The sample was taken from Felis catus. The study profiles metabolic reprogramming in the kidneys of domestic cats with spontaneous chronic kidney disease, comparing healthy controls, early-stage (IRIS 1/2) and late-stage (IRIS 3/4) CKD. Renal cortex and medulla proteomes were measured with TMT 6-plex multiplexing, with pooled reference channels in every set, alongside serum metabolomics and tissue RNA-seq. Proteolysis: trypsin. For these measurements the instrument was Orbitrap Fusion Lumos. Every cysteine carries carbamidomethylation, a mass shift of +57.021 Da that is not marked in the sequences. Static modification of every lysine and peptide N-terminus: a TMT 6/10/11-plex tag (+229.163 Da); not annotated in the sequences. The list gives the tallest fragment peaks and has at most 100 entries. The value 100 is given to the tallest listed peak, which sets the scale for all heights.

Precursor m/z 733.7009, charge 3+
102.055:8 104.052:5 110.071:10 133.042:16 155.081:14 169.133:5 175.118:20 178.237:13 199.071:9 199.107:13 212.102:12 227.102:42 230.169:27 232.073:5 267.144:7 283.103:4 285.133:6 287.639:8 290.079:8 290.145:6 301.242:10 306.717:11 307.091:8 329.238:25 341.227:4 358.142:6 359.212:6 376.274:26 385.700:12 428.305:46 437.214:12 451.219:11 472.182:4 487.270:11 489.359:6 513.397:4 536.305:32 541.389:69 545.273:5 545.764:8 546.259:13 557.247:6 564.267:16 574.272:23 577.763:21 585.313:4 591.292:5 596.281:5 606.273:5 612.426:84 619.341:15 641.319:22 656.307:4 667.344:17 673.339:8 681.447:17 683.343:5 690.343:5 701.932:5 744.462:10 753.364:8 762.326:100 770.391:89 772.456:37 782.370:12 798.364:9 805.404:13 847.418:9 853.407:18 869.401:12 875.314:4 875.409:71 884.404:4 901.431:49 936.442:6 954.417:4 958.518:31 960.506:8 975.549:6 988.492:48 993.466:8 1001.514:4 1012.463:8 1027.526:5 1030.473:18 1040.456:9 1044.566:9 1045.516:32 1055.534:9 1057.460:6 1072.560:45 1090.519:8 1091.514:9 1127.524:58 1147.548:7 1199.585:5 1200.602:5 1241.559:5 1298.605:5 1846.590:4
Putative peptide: VVIACEGNPEMPVHFDR
Conf.: 99%
Mods: only the fixed ones
Elemental formula: C93[13C]4H152N25[15N]O28S2
Theoretical neutral mass: 2198.0815 Da
Precursor error: -0.3 ppm
Matched intensity: 56%
Bonds covered: 15 of 16
Source protein: Ribonuclease 4 (RNASE4, A0ABI7XWQ2)
Neutral mass: 2198.081 Da
Order not shown by the fragments: E6-G7
Peak labels: 770.391 is y6 | 612.426 is b4 | 541.389 is b3 | 1127.524 is y9 | 901.431 is y7 | 428.305 is b2 | 1072.560 is b8 | 227.102 is int(PE) | 772.456 is b5 | 958.518 is b7 | 230.169 is whole tag | 329.238 is b1 | 574.272 is y4 | 175.118 is y1 | 1030.473 is y8 | 133.042 is imm(C(cam)) | 564.267 is y9^2+ | 199.107 is int(PE-CO) | 212.102 is int(NP) | 437.214 is y3 | 385.700 is y6^2+ | 451.219 is y7^2+ | 744.462 is a5 | 110.071 is imm(H) | 301.242 is a1 | 1055.534 is b8-NH3 | 1044.566 is a8 | 673.339 is y5 | 753.364 is y6-NH3 | 287.639 is y4^2+ | 1012.463 is y8-H2O | 102.055 is imm(E) | 290.079 is int(CE) | 358.142 is int(PEM) | 285.133 is int(HF) | 290.145 is y2 | 557.247 is y4-NH3 | 596.281 is int(PVHFD) | 104.052 is imm(M) | 1241.559 is y10 | 232.073 is int(AC) | 656.307 is y5-NH3 | 472.182 is int(NPEM) | 884.404 is y7-NH3 | 513.397 is a3
Probable co-eluting peptide: EQCDLLGPGMADM(+15.99)CK (3+, m/z 733.68): 376.274 is y1 | 487.270 is b2 | 536.305 is y2 | 683.343 is y3 | 762.326 is b4 | 798.364 is y4 | 869.401 is y5 | 875.409 is b5 | 988.492 is b6 | 1045.516 is b7 | 1057.460 is y7 | 1199.585 is b9